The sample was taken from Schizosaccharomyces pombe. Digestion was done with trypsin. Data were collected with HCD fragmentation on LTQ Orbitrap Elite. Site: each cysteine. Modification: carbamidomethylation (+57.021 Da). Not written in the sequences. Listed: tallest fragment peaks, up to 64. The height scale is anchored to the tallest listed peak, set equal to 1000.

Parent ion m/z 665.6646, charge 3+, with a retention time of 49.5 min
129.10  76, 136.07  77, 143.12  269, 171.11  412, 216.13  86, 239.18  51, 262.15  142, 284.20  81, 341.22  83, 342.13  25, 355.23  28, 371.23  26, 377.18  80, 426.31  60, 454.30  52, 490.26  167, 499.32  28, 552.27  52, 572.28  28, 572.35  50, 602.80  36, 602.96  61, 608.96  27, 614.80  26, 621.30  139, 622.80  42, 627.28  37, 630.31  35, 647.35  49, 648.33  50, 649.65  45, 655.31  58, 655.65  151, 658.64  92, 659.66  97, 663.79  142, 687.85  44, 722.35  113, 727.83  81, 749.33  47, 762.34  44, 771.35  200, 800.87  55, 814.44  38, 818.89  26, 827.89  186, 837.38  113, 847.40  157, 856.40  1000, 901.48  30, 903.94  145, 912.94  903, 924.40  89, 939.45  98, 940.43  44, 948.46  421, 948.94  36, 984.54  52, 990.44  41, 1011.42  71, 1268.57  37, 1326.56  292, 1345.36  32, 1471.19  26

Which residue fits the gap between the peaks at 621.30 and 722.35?
The gap comes to 101.05. The residue that fits is threonine (T), residue mass 101.05.

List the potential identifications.
VALGLSKPSMSSDTMIDSR
Posterior probability: 99%
Could also be: none in contention

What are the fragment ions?
m/z 856.40: y(16)++
m/z 912.94: y(17)++
m/z 948.46: y(18)++
m/z 171.11: b(2)
m/z 1326.56: y(12)
m/z 143.12: a(2)
m/z 771.35: y(14)++
m/z 827.89: y(15)++
m/z 490.26: y(4)
m/z 847.40: y(16)-H2O++
m/z 903.94: y(17)-H2O++
m/z 663.79: y(12)++
m/z 262.15: y(2)
m/z 621.30: y(5)
m/z 722.35: y(6)
m/z 837.38: y(7)
m/z 939.45: y(18)-H2O++
m/z 659.66: p-H2O+++
m/z 924.40: y(8)
m/z 216.13: SK internal
m/z 341.22: b(4)
m/z 727.83: y(13)++
m/z 284.20: b(3)
m/z 377.18: y(3)
m/z 426.31: a(5)
m/z 454.30: b(5)
m/z 687.85: b(14)++
m/z 762.34: y(14)-H2O++
m/z 355.23: ALGL internal
m/z 608.96: y(17)+++
m/z 371.23: LGLS internal
m/z 818.89: y(15)-H2O++